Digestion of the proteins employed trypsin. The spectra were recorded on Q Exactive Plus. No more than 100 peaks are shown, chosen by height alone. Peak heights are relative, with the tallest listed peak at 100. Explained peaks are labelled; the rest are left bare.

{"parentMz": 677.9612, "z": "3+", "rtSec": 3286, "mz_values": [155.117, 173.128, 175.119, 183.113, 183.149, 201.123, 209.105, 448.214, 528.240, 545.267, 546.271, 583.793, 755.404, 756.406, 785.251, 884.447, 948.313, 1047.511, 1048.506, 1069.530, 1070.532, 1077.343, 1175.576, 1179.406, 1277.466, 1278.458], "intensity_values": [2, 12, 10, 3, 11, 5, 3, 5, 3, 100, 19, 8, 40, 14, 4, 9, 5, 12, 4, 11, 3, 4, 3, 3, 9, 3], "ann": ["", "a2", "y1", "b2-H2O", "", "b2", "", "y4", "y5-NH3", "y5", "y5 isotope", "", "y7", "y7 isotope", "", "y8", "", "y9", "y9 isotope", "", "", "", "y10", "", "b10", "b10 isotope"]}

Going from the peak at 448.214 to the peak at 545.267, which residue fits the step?
The gap comes to 97.053. The residue that fits is proline (P), residue mass 97.053.

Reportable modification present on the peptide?
Yes. To be listed: carbamidomethylation on C6.

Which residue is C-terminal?
Arginine (R).

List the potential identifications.
VTEDDC(cam)HQYEPIPGSER
Assignment confidence: almost certain, 99%
Next best: none close

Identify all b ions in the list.
b2 and b10.

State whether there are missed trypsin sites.
It has none.

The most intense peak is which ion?
What appears at m/z 545.267 is y5, namely the last 5 residues (PGSER), charge 1+.

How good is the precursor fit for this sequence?
Calc. m/z 677.9619, error -1.1 ppm.